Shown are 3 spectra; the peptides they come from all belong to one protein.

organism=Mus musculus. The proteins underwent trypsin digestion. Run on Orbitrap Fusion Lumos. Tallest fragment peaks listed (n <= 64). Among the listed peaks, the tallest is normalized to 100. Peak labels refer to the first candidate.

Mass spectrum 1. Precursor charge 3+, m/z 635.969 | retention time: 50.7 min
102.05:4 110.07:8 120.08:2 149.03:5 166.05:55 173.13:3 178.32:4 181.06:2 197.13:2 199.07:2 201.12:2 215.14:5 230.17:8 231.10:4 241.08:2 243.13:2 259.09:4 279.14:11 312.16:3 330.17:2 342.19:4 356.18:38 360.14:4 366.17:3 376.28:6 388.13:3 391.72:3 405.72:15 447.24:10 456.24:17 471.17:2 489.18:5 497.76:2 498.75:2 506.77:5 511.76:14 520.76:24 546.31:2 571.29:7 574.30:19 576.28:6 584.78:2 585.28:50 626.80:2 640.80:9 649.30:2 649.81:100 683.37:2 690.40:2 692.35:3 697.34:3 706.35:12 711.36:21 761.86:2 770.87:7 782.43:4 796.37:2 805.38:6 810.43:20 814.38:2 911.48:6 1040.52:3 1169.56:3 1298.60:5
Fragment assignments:
m/z 166.05: y1
m/z 279.14: y2
m/z 366.17: y3
m/z 574.30: b4
m/z 711.36: b5
m/z 356.18: b5^2+
m/z 810.43: b6
m/z 405.72: b6^2+
m/z 911.48: b7
m/z 456.24: b7^2+
m/z 1040.52: b8
m/z 520.76: b8^2+
m/z 1169.56: b9
m/z 585.28: b9^2+
m/z 1298.60: b10
m/z 649.81: b10^2+
m/z 706.35: b11^2+
m/z 770.87: b12^2+
m/z 814.38: b13^2+
m/z 215.14: y2-CH4SO
m/z 447.24: b7-H2O^2+
m/z 511.76: b8-H2O^2+
m/z 576.28: b9-H2O^2+
m/z 640.80: b10-H2O^2+
m/z 697.34: b11-H2O^2+
m/z 761.86: b12-H2O^2+
m/z 805.38: b13-H2O^2+
m/z 546.31: a4
m/z 683.37: a5
m/z 782.43: a6
m/z 173.13: VT-CO internal
m/z 201.12: VT internal
m/z 231.10: TE internal
m/z 241.08: EE-H2O internal
m/z 243.13: EI internal
m/z 259.09: EE internal
m/z 312.16: VTE-H2O internal
m/z 330.17: VTE internal
m/z 360.14: TEE internal
m/z 388.13: EEE internal
m/z 489.18: TEEE internal
m/z 102.05: E immonium
m/z 110.07: H immonium
m/z 230.17: tag ion
Potential peptides:
1. [+229.1629]-ASGEHVTEEEIESLM[+15.9949] - very strong

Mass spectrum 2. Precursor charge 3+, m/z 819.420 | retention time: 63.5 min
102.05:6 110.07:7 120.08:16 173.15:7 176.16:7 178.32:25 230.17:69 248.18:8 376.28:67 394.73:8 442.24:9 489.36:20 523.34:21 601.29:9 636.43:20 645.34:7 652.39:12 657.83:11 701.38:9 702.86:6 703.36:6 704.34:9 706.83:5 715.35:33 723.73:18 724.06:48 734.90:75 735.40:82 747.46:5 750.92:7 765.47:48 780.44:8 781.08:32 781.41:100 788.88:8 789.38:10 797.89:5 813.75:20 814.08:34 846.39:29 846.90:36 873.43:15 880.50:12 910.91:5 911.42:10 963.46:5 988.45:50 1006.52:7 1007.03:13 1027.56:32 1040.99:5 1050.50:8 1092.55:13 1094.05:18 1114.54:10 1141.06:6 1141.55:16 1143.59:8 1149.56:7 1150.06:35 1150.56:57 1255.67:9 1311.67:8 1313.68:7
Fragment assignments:
m/z 376.28: y1
m/z 489.36: y2
m/z 636.43: y3
m/z 765.47: y4
m/z 880.50: y5
m/z 1027.56: y6
m/z 1255.67: y8
m/z 734.90: y10^2+
m/z 723.73: y14^3+
m/z 781.08: y16^3+
m/z 645.34: b4
m/z 873.43: b6
m/z 988.45: b7
m/z 601.29: b9^2+
m/z 657.83: b10^2+
m/z 715.35: b11^2+
m/z 788.88: b12^2+
m/z 846.39: b13^2+
m/z 910.91: b14^2+
m/z 1040.99: b16^2+
m/z 747.46: y4-H2O
m/z 706.83: b11-NH3^2+
m/z 813.75: parent-NH3^3+
m/z 442.24: DGRI internal
m/z 701.38: DK[+229.1629]NN internal
m/z 102.05: E immonium
m/z 120.08: F immonium
m/z 230.17: tag ion
m/z 735.40: y10^2+ M+1
m/z 789.38: b12^2+ M+1
m/z 814.08: parent-NH3^3+ M+1
m/z 846.90: b13^2+ M+1
m/z 911.42: b14^2+ M+1
Potential peptides:
1. DGDK[+229.1629]NNDGRIDFDEFLK[+229.1629] - very strong

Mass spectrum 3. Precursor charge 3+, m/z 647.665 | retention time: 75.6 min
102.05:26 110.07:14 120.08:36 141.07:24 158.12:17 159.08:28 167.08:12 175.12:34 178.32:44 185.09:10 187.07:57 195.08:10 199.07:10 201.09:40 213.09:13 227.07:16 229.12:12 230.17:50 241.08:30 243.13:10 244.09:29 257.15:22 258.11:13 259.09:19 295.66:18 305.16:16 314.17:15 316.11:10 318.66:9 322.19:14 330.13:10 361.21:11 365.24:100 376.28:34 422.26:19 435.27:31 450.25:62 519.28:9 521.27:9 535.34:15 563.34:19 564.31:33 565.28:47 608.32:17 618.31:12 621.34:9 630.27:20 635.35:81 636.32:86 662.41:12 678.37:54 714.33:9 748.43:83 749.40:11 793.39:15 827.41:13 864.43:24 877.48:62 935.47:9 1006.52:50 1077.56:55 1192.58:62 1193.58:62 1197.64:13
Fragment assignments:
m/z 175.12: y1
m/z 322.19: y2
m/z 435.27: y3
m/z 564.31: y4
m/z 635.35: y5
m/z 748.43: y6
m/z 877.48: y7
m/z 1006.52: y8
m/z 1077.56: y9
m/z 1192.58: y10
m/z 636.32: b4
m/z 749.40: b5
m/z 864.43: b6
m/z 935.47: b7
m/z 305.16: y2-NH3
m/z 618.31: b4-H2O
m/z 608.32: a4
m/z 314.17: ELA internal
m/z 316.11: DAE internal
m/z 330.13: AEE internal
m/z 102.05: E immonium
m/z 120.08: F immonium
m/z 230.17: tag ion
m/z 1193.58: y10 M+1
Potential peptides:
1. [+229.1629]-ADGYIDAEELAEIFR - very strong

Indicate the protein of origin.
Troponin C, skeletal muscle (Tnnc2, P20801).

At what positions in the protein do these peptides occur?
ADGYIDAEELAEIFR (107-121), ASGEHVTEEEIESLM (122-136), DGDKNNDGRIDFDEFLK (138-154).

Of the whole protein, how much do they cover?
47 of 160 residues, which is 29%.